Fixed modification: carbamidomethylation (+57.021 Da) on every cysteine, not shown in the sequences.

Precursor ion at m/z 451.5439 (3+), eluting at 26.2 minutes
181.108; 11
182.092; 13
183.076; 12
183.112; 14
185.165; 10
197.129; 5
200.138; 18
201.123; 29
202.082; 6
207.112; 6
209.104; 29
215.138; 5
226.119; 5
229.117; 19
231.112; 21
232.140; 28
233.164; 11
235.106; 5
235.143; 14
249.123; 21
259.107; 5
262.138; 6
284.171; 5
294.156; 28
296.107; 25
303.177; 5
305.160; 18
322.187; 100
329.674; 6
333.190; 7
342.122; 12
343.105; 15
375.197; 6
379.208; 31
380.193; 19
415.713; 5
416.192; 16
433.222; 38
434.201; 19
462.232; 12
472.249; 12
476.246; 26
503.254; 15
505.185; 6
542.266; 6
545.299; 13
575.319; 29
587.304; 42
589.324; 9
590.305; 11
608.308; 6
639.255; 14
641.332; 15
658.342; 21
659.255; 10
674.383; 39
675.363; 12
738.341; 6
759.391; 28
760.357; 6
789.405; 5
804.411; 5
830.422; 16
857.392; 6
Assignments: [(232.140, "y2 +GR"), (379.208, "y3 +F"), (587.304, "y5 +HA"), (294.156, "y5^2+"), (658.342, "y6 +A"), (329.674, "y6^2+"), (759.391, "y7 +T"), (380.193, "y7^2+"), (830.422, "y8 +A"), (415.713, "y8^2+"), (433.222, "y4-NH3"), (182.092, "b2-H2O"), (183.076, "b2-NH3"), (342.122, "b3-H2O"), (343.105, "b3-NH3"), (505.185, "b4-H2O")]
Top candidate: QACYATAHAFGR
Probability correct: 99%
Other contenders: nothing close
Formula: C58H85N19O17S
Monoisotopic mass: 1351.6092 Da
Error: +0.5 ppm
Share of listed intensity explained: 31%
Backbone bonds with an ion: 6 of 11
Observed mass: 1351.610 Da

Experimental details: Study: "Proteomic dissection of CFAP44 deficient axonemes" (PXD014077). The analysed material came from Leishmania mexicana MHOM/GT/2001/U1103. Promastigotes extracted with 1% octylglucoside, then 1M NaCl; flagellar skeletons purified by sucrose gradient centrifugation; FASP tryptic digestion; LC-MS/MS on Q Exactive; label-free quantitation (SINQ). Sample details: strain: MHOM/GT/2001/U1103 Cas9 T7; material: flagellar skeletons (axonemes) of promastigotes; genotype: parental (Cas9 T7); extract: detergent- and salt-insoluble flagellar skeleton fraction. The enzyme used for digestion was trypsin. Setup: Q Exactive, HCD.